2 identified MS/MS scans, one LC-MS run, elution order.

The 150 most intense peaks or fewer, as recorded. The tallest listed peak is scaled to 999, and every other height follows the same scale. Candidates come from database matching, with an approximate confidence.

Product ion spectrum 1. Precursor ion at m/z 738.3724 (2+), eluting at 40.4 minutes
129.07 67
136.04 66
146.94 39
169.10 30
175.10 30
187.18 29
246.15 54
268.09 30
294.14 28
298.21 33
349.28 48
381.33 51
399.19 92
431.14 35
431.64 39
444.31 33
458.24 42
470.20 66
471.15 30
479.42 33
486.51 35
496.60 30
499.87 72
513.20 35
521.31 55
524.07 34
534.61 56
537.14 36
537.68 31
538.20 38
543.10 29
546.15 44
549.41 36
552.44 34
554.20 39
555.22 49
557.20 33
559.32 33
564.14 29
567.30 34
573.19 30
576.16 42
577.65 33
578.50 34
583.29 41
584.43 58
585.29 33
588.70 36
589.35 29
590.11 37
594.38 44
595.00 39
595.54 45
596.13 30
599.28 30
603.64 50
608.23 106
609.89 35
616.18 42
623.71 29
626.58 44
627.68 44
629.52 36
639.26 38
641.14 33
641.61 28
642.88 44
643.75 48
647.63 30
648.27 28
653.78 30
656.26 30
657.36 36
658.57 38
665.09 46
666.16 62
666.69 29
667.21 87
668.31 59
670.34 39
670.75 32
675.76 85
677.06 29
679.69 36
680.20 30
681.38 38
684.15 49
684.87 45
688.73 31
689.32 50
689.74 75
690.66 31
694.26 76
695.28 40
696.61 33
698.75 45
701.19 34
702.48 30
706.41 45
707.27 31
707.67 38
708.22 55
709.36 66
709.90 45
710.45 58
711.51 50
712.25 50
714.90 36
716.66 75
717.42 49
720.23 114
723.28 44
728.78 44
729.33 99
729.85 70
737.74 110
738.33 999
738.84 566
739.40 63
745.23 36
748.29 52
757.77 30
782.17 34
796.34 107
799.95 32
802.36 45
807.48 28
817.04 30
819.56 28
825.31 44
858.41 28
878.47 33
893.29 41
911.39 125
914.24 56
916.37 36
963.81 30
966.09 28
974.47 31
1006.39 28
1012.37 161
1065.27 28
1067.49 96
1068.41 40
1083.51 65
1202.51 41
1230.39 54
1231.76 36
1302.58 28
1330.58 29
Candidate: RTPDLPEEEYVK (0.99)
Marked peaks: 796.34 (y6) | 729.33 (parent-H2O++) | 1067.49 (b9) | 667.21 (y5) | 136.04 (imm(Y)) | 470.20 (b4) | 246.15 (y2) | 1230.39 (b10) | 583.29 (b5) | 893.29 (y7) | 1068.41 (b9 iso1) | 146.94 (y1) | 538.20 (y4) | 680.20 (b6) | 1006.39 (y8)

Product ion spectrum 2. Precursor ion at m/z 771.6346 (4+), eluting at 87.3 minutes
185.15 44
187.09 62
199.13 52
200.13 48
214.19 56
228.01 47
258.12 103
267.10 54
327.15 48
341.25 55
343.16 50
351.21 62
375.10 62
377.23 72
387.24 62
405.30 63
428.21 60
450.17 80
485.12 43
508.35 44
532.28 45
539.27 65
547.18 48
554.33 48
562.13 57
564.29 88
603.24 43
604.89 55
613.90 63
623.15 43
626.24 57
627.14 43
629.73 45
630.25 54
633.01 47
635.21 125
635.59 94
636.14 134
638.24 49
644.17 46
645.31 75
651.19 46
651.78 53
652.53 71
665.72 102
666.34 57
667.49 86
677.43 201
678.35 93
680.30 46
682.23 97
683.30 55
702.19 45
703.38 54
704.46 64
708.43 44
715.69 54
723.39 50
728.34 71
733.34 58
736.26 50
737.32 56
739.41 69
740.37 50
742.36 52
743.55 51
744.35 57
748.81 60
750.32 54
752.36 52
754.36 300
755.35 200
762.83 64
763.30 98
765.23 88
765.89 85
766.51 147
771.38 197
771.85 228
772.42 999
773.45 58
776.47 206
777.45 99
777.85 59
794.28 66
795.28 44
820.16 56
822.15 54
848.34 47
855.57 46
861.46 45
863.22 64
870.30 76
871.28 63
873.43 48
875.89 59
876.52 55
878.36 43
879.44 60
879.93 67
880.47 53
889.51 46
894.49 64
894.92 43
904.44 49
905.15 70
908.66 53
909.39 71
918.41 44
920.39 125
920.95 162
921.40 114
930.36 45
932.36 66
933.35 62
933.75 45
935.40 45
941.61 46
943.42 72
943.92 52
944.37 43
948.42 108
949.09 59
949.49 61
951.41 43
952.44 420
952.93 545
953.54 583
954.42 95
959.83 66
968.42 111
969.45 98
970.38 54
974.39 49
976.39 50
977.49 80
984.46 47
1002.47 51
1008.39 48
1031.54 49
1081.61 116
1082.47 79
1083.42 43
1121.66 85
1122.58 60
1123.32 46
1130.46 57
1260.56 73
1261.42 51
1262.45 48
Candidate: EAGFPPGVVNIVPGYGPTAGAAISSHM(ox)DIDK (0.98)
Marked peaks: 952.93 (y19++) | 1081.61 (b11) | 968.42 (b10) | 948.42 (y8) | 258.12 (b3) | 1082.47 (b11 iso1) | 1260.56 (y12) | 1261.42 (y12 iso1) | 930.36 (y8-H2O) | 861.46 (y7) | 894.92 (y18-H2O++) | 951.41 (b10-NH3)

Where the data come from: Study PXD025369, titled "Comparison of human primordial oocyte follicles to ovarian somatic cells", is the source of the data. The sample derives from Homo sapiens. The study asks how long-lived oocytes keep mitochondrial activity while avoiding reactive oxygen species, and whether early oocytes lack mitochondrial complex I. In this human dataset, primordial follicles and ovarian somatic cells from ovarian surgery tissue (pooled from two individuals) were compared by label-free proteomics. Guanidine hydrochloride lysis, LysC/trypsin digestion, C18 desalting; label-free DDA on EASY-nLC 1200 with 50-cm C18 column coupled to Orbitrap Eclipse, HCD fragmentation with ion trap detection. Experimental condition: clinical group: ovarian surgery patients. Digested with trypsin. Measured on Orbitrap Eclipse (HCD). MS2 resolution: low (0.5 m/z tolerance).